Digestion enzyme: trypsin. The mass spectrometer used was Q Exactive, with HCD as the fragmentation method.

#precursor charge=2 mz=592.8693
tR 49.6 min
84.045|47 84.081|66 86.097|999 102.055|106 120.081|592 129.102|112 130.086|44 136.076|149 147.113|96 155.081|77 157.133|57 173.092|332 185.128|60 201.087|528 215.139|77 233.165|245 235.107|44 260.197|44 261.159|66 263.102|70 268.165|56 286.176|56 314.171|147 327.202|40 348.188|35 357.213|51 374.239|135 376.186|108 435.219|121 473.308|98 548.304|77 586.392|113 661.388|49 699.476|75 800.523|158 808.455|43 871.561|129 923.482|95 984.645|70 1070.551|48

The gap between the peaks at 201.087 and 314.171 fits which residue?
Between the peaks lies a gap of 113.084, matching leucine or isoleucine (L/I), for which the residue mass is 113.084.

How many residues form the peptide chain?
It contains 11 residues.

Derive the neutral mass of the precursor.
The value is 1183.724 Da, the product of (m/z − 1.00728) and 2.

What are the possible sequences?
{"AELATLLVNLK": "very strong, 99%"}

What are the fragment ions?
imm E-H2O 84.045, imm K-NH3 84.081, imm L/I 86.097, imm E 102.055, y1-H2O+ 129.102, y1-NH3+ 130.086, y1+ 147.113, int. LA-CO 157.133, a2+ 173.092, int. LA 185.128, b2+ 201.087, int. TL 215.139, y2+ 260.197, a3+ 286.176, b3+ 314.171, int. LVN 327.202, y3-NH3+ 357.213, y3+ 374.239, y4+ 473.308, y5+ 586.392, y6+ 699.476, y7+ 800.523, y8+ 871.561, y9+ 984.645

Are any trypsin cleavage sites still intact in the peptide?
No missed sites.

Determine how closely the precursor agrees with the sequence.
The error is +5.4 ppm, given a calculated m/z of 592.8661.

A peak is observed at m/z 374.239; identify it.
Ion y3+ is the peak at m/z 374.239: the last 3 residues (NLK), charge 1+.